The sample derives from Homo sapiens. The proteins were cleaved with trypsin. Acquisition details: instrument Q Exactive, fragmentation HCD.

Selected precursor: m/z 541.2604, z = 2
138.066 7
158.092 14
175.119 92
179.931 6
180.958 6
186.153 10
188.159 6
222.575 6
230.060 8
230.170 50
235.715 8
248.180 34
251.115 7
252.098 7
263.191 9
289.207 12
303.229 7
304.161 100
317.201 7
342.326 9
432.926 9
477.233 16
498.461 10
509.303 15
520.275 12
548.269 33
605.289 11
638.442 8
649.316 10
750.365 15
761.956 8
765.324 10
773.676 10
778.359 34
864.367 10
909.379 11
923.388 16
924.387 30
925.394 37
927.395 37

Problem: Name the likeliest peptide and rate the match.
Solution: (+229.16)-SC(+57.02)ATEER, 99%

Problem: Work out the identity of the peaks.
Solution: y1-NH3 at 158.092, y1 at 175.119, cleaved tag at 230.170, a1 at 289.207, y2 at 304.161, b1 at 317.201, b2 at 477.233, a3 at 520.275, b3 at 548.269, y5 at 605.289, b4 at 649.316, a5 at 750.365, y6 at 765.324, b5 at 778.359

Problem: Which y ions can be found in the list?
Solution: y1, y2, y5 and y6.

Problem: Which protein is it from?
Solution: NPC intracellular cholesterol transporter 1 (NPC1, O15118), residues 1260 to 1266.

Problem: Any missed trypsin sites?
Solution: Zero.